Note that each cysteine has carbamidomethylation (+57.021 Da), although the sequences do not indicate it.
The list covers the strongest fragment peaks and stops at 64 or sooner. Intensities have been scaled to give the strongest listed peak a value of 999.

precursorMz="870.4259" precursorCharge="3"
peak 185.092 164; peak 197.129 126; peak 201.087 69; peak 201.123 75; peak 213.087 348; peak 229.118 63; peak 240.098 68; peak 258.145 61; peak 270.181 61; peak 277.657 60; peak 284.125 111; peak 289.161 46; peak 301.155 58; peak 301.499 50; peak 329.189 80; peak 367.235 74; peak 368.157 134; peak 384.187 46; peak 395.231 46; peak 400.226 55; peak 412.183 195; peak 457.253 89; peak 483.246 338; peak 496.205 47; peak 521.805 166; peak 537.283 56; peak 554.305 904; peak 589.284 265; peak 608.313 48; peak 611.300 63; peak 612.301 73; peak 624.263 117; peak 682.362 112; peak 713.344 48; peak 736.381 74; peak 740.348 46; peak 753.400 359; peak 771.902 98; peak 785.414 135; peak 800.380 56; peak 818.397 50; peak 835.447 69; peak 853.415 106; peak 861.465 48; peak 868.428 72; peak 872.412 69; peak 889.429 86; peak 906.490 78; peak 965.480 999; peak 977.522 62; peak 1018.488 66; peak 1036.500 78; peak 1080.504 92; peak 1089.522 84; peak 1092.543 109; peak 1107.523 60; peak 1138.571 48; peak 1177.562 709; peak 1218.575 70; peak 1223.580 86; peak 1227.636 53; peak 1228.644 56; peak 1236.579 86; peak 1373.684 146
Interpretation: TGVAATETSAFAEPVPDPDAQPGAGRP - confident, 99%
Mods: none
Precursor error: +5.9 ppm
Explained intensity: 76%
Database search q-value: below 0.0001
Measured neutral mass: 2608.256 Da
Residues the ladder does not order: T1-V3, T6-S9, P14-V15, G23-A24, G25-P27
What each peak is:
  965.480 y10+
  554.305 y6+
  1177.562 y12+
  753.400 y8+
  213.087 internal PD
  483.246 y10++
  589.284 y12++
  412.183 internal PDAQ
  185.092 internal PD-CO
  1373.684 y14+
  197.129 internal PV
  624.263 internal PDPDAQ
  682.362 y7+
  284.125 internal PDA
  1080.504 y11+
  457.253 y5+
  889.429 b10+
  1236.579 b13+
  1089.522 b12-H2O+
  329.189 y3+
  1036.500 b11+
  736.381 y8-NH3+
  612.301 b7-H2O+
  868.428 y9+
  1218.575 b13-H2O+
  201.087 internal AE
  1018.488 b11-H2O+
  258.145 b3+
  277.657 y6++
  1107.523 b12+
  537.283 y6-NH3+
  800.380 b9-H2O+
  400.226 b5+
  818.397 b9+
  713.344 b8-H2O+
  496.205 internal PDPDA

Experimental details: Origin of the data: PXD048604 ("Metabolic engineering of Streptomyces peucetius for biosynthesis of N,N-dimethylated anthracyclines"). The specimen is from Streptomyces peucetius subsp. caesius. The industrial Streptomyces peucetius strain G001 was engineered with aclarubicin and rhodomycin pathway genes and a dnrS deletion to produce N,N-dimethylated anthracyclines. Label-free quantitative proteomics of the engineered strain MAG304, grown in E1 medium and harvested after 2, 3 or 4 days, was used to check whether the P450 DoxA is abundant enough. Proteins were cut into peptides with trypsin. Precursors were fragmented using HCD; instrument: Q Exactive HF.